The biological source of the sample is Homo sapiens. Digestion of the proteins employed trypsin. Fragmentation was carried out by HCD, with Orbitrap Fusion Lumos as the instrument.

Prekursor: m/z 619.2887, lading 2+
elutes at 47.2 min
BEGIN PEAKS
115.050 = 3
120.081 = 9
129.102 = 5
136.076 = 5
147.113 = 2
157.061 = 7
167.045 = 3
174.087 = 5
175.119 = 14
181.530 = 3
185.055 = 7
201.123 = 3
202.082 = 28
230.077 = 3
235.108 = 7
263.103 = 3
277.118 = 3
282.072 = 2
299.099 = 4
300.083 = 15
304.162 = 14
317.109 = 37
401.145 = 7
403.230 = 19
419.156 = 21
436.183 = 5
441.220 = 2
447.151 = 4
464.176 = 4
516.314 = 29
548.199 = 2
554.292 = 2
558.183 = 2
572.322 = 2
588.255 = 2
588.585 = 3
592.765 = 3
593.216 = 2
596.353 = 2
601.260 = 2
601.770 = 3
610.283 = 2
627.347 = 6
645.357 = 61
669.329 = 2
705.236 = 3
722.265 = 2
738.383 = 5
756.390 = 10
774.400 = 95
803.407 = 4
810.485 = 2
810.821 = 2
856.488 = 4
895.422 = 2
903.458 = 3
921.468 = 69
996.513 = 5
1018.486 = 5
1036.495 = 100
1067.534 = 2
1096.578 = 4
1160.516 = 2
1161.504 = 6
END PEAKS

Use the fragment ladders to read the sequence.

The precursor ion (m/z 619.2887, charge 2+) has a neutral mass of 1236.563 Da.

The y ions, taken from the C-terminus, build up from water plus a proton (19.018):
y1 175.119: +156.101 = R
y2 304.162: +129.043 = E
y3 403.230: +99.068 = V
y4 516.314: +113.084 = L/I
y5 645.357: +129.043 = E
y6 774.400: +129.043 = E
y7 921.468: +147.068 = F
y8 1036.495: +115.027 = D
Spacing between the final y ion and MH+: 201.08 = a gap that could be N + S

The b series is read from the N-terminus and starts from a proton (1.007):
b2 202.082: +201.075 = a gap that could be N + S
b3 317.109: +115.027 = D
b4 464.176: +147.067 = F
b5 593.216: +129.040 = E
b6 722.265: +129.049 = E

Putting the steps together: [gap 201.075]DFEELVER. This is not a full sequence. L is written for L/I.

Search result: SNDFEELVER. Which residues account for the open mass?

Gap 201.075 -> SN (201.075)
The whole peptide comes to 1236.562 Da, against 1236.563 measured.

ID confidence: secure
Labelled peaks: y1 at 175.12, y2 at 304.16, y3 at 403.23, y4 at 516.31, y5 at 645.36, y6 at 774.40, y7 at 921.47, y8 at 1036.50, b2 at 202.08, b3 at 317.11, b4 at 464.18, b5 at 593.22, b6 at 722.27, y5-H2O at 627.35, y6-H2O at 756.39, y7-H2O at 903.46, y8-H2O at 1018.49, b2-NH3 at 185.06, b3-H2O at 299.10, b3-NH3 at 300.08, b4-NH3 at 447.15, b6-NH3 at 705.24, a2 at 174.09, a4 at 436.18, precursor-H2O^2 at 610.28, internal ND at 230.08, internal DF-CO at 235.11, internal DF at 263.10, internal FE at 277.12, Imm-F at 120.08